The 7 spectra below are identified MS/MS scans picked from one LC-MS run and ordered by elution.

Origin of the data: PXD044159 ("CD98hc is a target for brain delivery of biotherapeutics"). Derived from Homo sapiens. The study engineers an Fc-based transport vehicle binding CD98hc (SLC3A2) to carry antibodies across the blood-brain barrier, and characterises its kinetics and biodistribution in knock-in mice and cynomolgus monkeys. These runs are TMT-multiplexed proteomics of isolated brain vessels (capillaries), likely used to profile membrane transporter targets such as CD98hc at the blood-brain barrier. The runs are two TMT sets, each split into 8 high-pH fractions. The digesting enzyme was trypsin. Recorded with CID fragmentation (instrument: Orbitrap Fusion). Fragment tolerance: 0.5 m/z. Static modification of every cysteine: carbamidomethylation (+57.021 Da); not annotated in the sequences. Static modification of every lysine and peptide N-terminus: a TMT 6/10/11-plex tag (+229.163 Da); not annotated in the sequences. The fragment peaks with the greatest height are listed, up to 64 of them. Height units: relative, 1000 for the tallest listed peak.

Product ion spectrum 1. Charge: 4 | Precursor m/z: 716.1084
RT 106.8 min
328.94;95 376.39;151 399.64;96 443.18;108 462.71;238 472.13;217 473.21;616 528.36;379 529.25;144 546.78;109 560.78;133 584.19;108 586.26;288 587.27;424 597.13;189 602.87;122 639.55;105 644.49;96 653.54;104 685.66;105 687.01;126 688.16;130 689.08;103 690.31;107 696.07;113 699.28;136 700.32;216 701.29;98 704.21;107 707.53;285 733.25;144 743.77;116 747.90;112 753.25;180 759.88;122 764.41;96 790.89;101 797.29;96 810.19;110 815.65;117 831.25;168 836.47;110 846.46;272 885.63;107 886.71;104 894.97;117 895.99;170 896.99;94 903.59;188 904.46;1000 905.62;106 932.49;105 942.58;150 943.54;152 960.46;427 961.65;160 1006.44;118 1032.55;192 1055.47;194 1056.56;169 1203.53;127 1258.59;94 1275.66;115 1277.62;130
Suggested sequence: VIQEVSGLPSEGASEGNQYTPDAQR
Confidence in the match: good
Protein: Actin filament-associated protein 1-like 2 (AFAP1L2, Q8N4X5)
Protein positions: 265-289
Observed mass: 2860.404 Da
Annotated peaks:
328.94;95[?] 376.39;151[?] 399.64;96[?] 443.18;108[?] 462.71;238[?] 472.13;217[?] 473.21;616[?] 528.36;379[b8++] 529.25;144[?] 546.78;109[?] 560.78;133[?] 584.19;108[?] 586.26;288[y5] 587.27;424[?] 597.13;189[?] 602.87;122[?] 639.55;105[?] 644.49;96[?] 653.54;104[?] 685.66;105[?] 687.01;126[?] 688.16;130[?] 689.08;103[?] 690.31;107[?] 696.07;113[?] 699.28;136[b4] 700.32;216[?] 701.29;98[?] 704.21;107[?] 707.53;285[?] 733.25;144[?] 743.77;116[?] 747.90;112[?] 753.25;180[?] 759.88;122[?] 764.41;96[?] 790.89;101[?] 797.29;96[?] 810.19;110[?] 815.65;117[?] 831.25;168[?] 836.47;110[?] 846.46;272[?] 885.63;107[b16++ or b6] 886.71;104[?] 894.97;117[?] 895.99;170[?] 896.99;94[?] 903.59;188[?] 904.46;1000[?] 905.62;106[?] 932.49;105[?] 942.58;150[b7 or b17++] 943.54;152[?] 960.46;427[y18++] 961.65;160[?] 1006.44;118[b18++] 1032.55;192[y20++] 1055.47;194[b8] 1056.56;169[?] 1203.53;127[?] 1258.59;94[?] 1275.66;115[?] 1277.62;130[?]

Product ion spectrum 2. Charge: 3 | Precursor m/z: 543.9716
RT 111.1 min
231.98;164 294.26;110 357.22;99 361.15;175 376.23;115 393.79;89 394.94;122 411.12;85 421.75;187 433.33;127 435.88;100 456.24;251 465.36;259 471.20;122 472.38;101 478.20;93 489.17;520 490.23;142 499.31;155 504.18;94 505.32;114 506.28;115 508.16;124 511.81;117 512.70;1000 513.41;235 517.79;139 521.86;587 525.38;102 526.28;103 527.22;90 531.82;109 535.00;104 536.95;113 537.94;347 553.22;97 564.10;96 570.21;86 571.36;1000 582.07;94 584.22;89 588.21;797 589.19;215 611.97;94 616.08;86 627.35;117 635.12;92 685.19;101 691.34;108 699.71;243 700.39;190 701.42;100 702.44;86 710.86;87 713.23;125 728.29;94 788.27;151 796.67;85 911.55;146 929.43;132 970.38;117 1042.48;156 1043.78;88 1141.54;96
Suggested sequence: ALGLEESLVQEGR
Confidence in the match: firm
Protein: Microtubule-associated protein 1A (MAP1A, P78559)
Protein positions: 1620-1632
Observed mass: 1628.893 Da
Annotated peaks:
231.98;164[y2] 294.26;110[?] 357.22;99[?] 361.15;175[y3] 376.23;115[?] 393.79;89[?] 394.94;122[y7++] 411.12;85[?] 421.75;187[b6++] 433.33;127[?] 435.88;100[?] 456.24;251[?] 465.36;259[b7++] 471.20;122[b3] 472.38;101[?] 478.20;93[?] 489.17;520[y4] 490.23;142[y4 13C] 499.31;155[?] 504.18;94[?] 505.32;114[?] 506.28;115[?] 508.16;124[?] 511.81;117[?] 512.70;1000[b8-H2O++] 513.41;235[?] 517.79;139[?] 521.86;587[b8++] 525.38;102[?] 526.28;103[?] 527.22;90[?] 531.82;109[?] 535.00;104[?] 536.95;113[?] 537.94;347[prec-H2O+++] 553.22;97[?] 564.10;96[?] 570.21;86[y5-H2O] 571.36;1000[b9++] 582.07;94[?] 584.22;89[b4] 588.21;797[y5] 589.19;215[y5 13C] 611.97;94[?] 616.08;86[?] 627.35;117[?] 635.12;92[?] 685.19;101[?] 691.34;108[?] 699.71;243[b11++] 700.39;190[?] 701.42;100[?] 702.44;86[?] 710.86;87[?] 713.23;125[?] 728.29;94[b12++] 788.27;151[y7] 796.67;85[?] 911.55;146[?] 929.43;132[b7] 970.38;117[?] 1042.48;156[b8] 1043.78;88[?] 1141.54;96[b9]

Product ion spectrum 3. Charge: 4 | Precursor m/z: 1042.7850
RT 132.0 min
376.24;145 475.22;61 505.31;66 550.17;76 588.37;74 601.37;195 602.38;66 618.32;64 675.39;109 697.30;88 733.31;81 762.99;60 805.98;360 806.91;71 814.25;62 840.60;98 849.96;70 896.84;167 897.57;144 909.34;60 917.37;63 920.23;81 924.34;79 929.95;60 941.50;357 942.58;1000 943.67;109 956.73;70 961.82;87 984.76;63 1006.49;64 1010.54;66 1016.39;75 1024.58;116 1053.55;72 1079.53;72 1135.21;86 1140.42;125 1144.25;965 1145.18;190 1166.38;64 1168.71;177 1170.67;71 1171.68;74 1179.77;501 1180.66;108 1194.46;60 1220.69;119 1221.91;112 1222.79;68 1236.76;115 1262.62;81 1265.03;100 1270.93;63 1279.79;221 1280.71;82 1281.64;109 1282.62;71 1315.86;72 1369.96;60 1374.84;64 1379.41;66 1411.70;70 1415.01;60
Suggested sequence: AAASAPPEEAESAQASLAPKPQEDELDSWDLEK
Confidence in the match: good
Protein: C2 domain-containing protein 2 (C2CD2, Q9Y426)
Protein positions: 554-586
Observed mass: 4167.111 Da
Annotated peaks:
376.24;145[y1] 475.22;61[?] 505.31;66[y2] 550.17;76[?] 588.37;74[?] 601.37;195[b5] 602.38;66[b5 13C] 618.32;64[y3] 675.39;109[?] 697.30;88[?] 733.31;81[y4] 762.99;60[?] 805.98;360[b15++] 806.91;71[?] 814.25;62[?] 840.60;98[b16-H2O++] 849.96;70[?] 896.84;167[?] 897.57;144[?] 909.34;60[?] 917.37;63[?] 920.23;81[y20+++] 924.34;79[b8] 929.95;60[?] 941.50;357[b18++] 942.58;1000[?] 943.67;109[?] 956.73;70[?] 961.82;87[?] 984.76;63[?] 1006.49;64[y6] 1010.54;66[?] 1016.39;75[?] 1024.58;116[?] 1053.55;72[b9] 1079.53;72[?] 1135.21;86[?] 1140.42;125[?] 1144.25;965[y15++] 1145.18;190[?] 1166.38;64[?] 1168.71;177[b20++] 1170.67;71[?] 1171.68;74[?] 1179.77;501[y16++] 1180.66;108[?] 1194.46;60[?] 1220.69;119[?] 1221.91;112[?] 1222.79;68[?] 1236.76;115[?] 1262.62;81[?] 1265.03;100[?] 1270.93;63[?] 1279.79;221[y18++] 1280.71;82[?] 1281.64;109[b22++] 1282.62;71[?] 1315.86;72[?] 1369.96;60[?] 1374.84;64[?] 1379.41;66[y20++] 1411.70;70[b13] 1415.01;60[y21++]

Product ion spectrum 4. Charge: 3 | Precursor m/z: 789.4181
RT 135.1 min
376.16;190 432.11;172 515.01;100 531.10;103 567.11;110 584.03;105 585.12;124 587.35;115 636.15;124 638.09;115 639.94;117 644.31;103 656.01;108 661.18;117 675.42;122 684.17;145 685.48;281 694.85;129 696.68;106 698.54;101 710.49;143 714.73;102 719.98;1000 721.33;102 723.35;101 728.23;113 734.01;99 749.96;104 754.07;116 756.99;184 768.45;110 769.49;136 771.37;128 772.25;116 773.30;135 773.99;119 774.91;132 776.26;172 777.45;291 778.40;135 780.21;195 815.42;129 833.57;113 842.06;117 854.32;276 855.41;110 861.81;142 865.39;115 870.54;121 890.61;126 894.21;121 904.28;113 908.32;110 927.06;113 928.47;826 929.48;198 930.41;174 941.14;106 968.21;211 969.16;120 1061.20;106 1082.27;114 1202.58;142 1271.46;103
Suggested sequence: EVEPMLPPSSSEPILVEQR
Confidence in the match: firm
Protein: Rho guanine nucleotide exchange factor 17 (ARHGEF17, Q96PE2)
Protein positions: 852-870
Observed mass: 2365.232 Da
Annotated peaks:
376.16;190[?] 432.11;172[y3] 515.01;100[?] 531.10;103[y4] 567.11;110[?] 584.03;105[?] 585.12;124[?] 587.35;115[b3] 636.15;124[?] 638.09;115[?] 639.94;117[?] 644.31;103[y5] 656.01;108[?] 661.18;117[?] 675.42;122[?] 684.17;145[b4] 685.48;281[?] 694.85;129[?] 696.68;106[?] 698.54;101[?] 710.49;143[?] 714.73;102[?] 719.98;1000[y13++] 721.33;102[?] 723.35;101[?] 728.23;113[?] 734.01;99[?] 749.96;104[?] 754.07;116[?] 756.99;184[b12++] 768.45;110[?] 769.49;136[?] 771.37;128[?] 772.25;116[?] 773.30;135[?] 773.99;119[?] 774.91;132[?] 776.26;172[y14++] 777.45;291[?] 778.40;135[?] 780.21;195[?] 815.42;129[b5] 833.57;113[?] 842.06;117[y15++] 854.32;276[y7] 855.41;110[y7 13C] 861.81;142[b14++] 865.39;115[?] 870.54;121[?] 890.61;126[y16++] 894.21;121[?] 904.28;113[?] 908.32;110[?] 927.06;113[?] 928.47;826[b6] 929.48;198[b6 13C] 930.41;174[?] 941.14;106[?] 968.21;211[b16++] 969.16;120[?] 1061.20;106[?] 1082.27;114[?] 1202.58;142[?] 1271.46;103[?]

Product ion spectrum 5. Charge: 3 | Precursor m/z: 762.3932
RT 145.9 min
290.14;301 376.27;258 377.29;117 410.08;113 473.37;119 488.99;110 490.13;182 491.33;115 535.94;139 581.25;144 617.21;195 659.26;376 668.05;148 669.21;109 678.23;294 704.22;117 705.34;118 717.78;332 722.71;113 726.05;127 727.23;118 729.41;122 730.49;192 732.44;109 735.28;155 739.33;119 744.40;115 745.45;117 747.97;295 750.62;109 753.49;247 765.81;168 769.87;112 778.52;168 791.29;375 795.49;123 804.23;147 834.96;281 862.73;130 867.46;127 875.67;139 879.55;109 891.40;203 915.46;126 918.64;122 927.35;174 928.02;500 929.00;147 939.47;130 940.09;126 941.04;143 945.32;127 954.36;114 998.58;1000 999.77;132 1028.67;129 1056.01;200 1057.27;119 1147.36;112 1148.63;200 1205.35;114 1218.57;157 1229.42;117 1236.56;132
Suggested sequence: AFDDIPNSELSHLIVDDR
Confidence in the match: firm
Protein: Carbohydrate sulfotransferase 12 (CHST12, Q9NRB3)
Protein positions: 145-162
Observed mass: 2284.158 Da
Annotated peaks:
290.14;301[y2] 376.27;258[?] 377.29;117[?] 410.08;113[?] 473.37;119[?] 488.99;110[?] 490.13;182[?] 491.33;115[?] 535.94;139[?] 581.25;144[?] 617.21;195[y5] 659.26;376[?] 668.05;148[?] 669.21;109[?] 678.23;294[b4] 704.22;117[?] 705.34;118[?] 717.78;332[?] 722.71;113[?] 726.05;127[?] 727.23;118[?] 729.41;122[?] 730.49;192[y6] 732.44;109[?] 735.28;155[?] 739.33;119[?] 744.40;115[?] 745.45;117[?] 747.97;295[y13++] 750.62;109[?] 753.49;247[?] 765.81;168[?] 769.87;112[?] 778.52;168[b12++] 791.29;375[b5] 795.49;123[?] 804.23;147[y14++] 834.96;281[b13++] 862.73;130[?] 867.46;127[y7] 875.67;139[?] 879.55;109[?] 891.40;203[b14++] 915.46;126[?] 918.64;122[?] 927.35;174[?] 928.02;500[?] 929.00;147[?] 939.47;130[?] 940.09;126[?] 941.04;143[b15++] 945.32;127[?] 954.36;114[y8] 998.58;1000[b16++] 999.77;132[?] 1028.67;129[?] 1056.01;200[b17++] 1057.27;119[?] 1147.36;112[?] 1148.63;200[?] 1205.35;114[?] 1218.57;157[b9] 1229.42;117[?] 1236.56;132[?]

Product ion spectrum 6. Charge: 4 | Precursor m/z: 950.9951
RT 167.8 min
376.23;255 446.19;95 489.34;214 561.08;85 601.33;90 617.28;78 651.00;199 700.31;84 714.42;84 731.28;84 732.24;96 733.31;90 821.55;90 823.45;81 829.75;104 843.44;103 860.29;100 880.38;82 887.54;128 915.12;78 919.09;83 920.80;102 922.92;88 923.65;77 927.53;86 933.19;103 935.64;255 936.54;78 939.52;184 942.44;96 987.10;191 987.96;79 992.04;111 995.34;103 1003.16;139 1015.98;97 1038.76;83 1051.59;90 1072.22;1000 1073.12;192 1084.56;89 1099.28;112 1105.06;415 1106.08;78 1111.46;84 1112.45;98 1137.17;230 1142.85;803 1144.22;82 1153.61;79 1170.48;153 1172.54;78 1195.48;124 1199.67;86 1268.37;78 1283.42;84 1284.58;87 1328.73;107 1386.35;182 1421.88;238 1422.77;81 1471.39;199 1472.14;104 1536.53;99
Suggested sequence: REVLVEDMVSQEEAQGLPSSELDAVENQLK
Confidence in the match: firm
Protein: Zinc finger protein 24 (ZNF24, P17028)
Protein positions: 148-177
Observed mass: 3799.951 Da
Annotated peaks:
376.23;255[y1] 446.19;95[?] 489.34;214[y2] 561.08;85[?] 601.33;90[b8++] 617.28;78[y3] 651.00;199[b9++] 700.31;84[?] 714.42;84[y4-NH3] 731.28;84[y4] 732.24;96[?] 733.31;90[?] 821.55;90[?] 823.45;81[?] 829.75;104[?] 843.44;103[y5-NH3] 860.29;100[y5] 880.38;82[?] 887.54;128[b13++] 915.12;78[y15++] 919.09;83[?] 920.80;102[?] 922.92;88[b14++] 923.65;77[?] 927.53;86[?] 933.19;103[?] 935.64;255[?] 936.54;78[?] 939.52;184[?] 942.44;96[?] 987.10;191[b15++] 987.96;79[?] 992.04;111[?] 995.34;103[?] 1003.16;139[?] 1015.98;97[b16++] 1038.76;83[?] 1051.59;90[?] 1072.22;1000[b17++] 1073.12;192[?] 1084.56;89[?] 1099.28;112[?] 1105.06;415[?] 1106.08;78[?] 1111.46;84[?] 1112.45;98[?] 1137.17;230[?] 1142.85;803[?] 1144.22;82[?] 1153.61;79[?] 1170.48;153[?] 1172.54;78[?] 1195.48;124[?] 1199.67;86[?] 1268.37;78[?] 1283.42;84[?] 1284.58;87[?] 1328.73;107[b22++] 1386.35;182[b23++] 1421.88;238[b24++] 1422.77;81[?] 1471.39;199[b25++] 1472.14;104[?] 1536.53;99[?]

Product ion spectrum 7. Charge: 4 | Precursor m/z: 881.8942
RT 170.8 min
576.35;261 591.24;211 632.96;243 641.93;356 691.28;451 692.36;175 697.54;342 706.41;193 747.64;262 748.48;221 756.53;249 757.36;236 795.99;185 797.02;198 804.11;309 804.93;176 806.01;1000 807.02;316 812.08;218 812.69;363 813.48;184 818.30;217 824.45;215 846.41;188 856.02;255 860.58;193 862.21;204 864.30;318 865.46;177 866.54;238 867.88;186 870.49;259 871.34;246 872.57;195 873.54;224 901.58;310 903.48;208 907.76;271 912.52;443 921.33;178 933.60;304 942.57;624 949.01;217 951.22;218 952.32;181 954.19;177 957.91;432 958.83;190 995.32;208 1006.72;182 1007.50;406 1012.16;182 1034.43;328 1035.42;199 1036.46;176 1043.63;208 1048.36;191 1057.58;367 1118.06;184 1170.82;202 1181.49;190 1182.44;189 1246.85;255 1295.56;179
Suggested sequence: LVSDCTEFTETECLPCGESEFLDTWNR
Confidence in the match: good
Protein: Tumor necrosis factor receptor superfamily member 5 (CD40, P25942)
Protein positions: 47-73
Observed mass: 3523.548 Da
Annotated peaks:
576.35;261[y4] 591.24;211[?] 632.96;243[?] 641.93;356[?] 691.28;451[y5] 692.36;175[y5 13C] 697.54;342[?] 706.41;193[?] 747.64;262[?] 748.48;221[?] 756.53;249[?] 757.36;236[?] 795.99;185[?] 797.02;198[?] 804.11;309[y6 or b5] 804.93;176[?] 806.01;1000[y13++] 807.02;316[?] 812.08;218[?] 812.69;363[?] 813.48;184[?] 818.30;217[?] 824.45;215[?] 846.41;188[?] 856.02;255[?] 860.58;193[?] 862.21;204[?] 864.30;318[?] 865.46;177[?] 866.54;238[?] 867.88;186[?] 870.49;259[?] 871.34;246[?] 872.57;195[?] 873.54;224[?] 901.58;310[b13++] 903.48;208[?] 907.76;271[?] 912.52;443[?] 921.33;178[?] 933.60;304[?] 942.57;624[y15++] 949.01;217[?] 951.22;218[y7] 952.32;181[?] 954.19;177[?] 957.91;432[b14++] 958.83;190[?] 995.32;208[?] 1006.72;182[b15++ or y16++] 1007.50;406[?] 1012.16;182[?] 1034.43;328[b7] 1035.42;199[b7 13C] 1036.46;176[?] 1043.63;208[?] 1048.36;191[?] 1057.58;367[y17++] 1118.06;184[?] 1170.82;202[?] 1181.49;190[b8] 1182.44;189[?] 1246.85;255[?] 1295.56;179[?]